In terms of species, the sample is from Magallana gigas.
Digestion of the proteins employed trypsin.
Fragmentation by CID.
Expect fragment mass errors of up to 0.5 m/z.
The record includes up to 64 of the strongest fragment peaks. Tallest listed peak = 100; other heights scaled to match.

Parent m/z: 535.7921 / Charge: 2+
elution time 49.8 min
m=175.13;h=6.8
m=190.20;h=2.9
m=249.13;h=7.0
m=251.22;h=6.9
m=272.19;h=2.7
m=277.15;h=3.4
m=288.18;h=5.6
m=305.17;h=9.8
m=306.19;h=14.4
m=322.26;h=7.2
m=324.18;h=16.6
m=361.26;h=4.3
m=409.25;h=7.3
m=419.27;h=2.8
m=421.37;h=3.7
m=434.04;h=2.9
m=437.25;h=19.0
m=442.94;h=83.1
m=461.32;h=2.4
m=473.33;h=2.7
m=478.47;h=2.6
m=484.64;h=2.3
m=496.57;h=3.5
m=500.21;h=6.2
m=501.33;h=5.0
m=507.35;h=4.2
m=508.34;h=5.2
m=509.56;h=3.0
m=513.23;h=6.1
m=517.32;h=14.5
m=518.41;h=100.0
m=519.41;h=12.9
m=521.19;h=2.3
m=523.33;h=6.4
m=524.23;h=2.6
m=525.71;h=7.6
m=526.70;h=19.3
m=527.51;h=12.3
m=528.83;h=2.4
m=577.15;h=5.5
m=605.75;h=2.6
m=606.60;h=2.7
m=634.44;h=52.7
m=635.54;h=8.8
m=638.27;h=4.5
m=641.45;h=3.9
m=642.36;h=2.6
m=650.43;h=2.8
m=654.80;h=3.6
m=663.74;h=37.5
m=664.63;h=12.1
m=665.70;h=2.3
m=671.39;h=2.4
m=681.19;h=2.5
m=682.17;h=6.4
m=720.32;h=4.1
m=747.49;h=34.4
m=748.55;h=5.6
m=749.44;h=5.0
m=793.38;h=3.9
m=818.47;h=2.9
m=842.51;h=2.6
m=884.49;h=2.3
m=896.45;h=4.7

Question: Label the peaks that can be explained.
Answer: 175.13 is y1 +R; 322.26 is y2 +F; 421.37 is y3 +V; 634.44 is y5 +VN; 747.49 is y6 +L; 884.49 is y7 +H; 442.94 is y7++; 324.18 is b3 +GEH; 437.25 is b4 +L; 650.43 is b6 +VN; 749.44 is b7 +V; 896.45 is b8 +F; 305.17 is y2-NH3; 517.32 is y4-H2O; 306.19 is b3-H2O; 419.27 is b4-H2O; 409.25 is a4; 508.34 is a5; 526.70 is parent-H2O++; 635.54 is y5 isotope; 748.55 is y6 isotope

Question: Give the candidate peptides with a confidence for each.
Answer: GEHLVNVFR
ID confidence: 0.99

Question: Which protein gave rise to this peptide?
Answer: Filamin-C (CGI_10003521, K1PW06), residues 2370 to 2378; number of other genes with the same peptide: 2.

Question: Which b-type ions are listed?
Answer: b3, b4, b6, b7 and b8.

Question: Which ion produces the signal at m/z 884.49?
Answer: m/z 884.49 is identified as y7, representing the last 7 residues (HLVNVFR), charge 1+.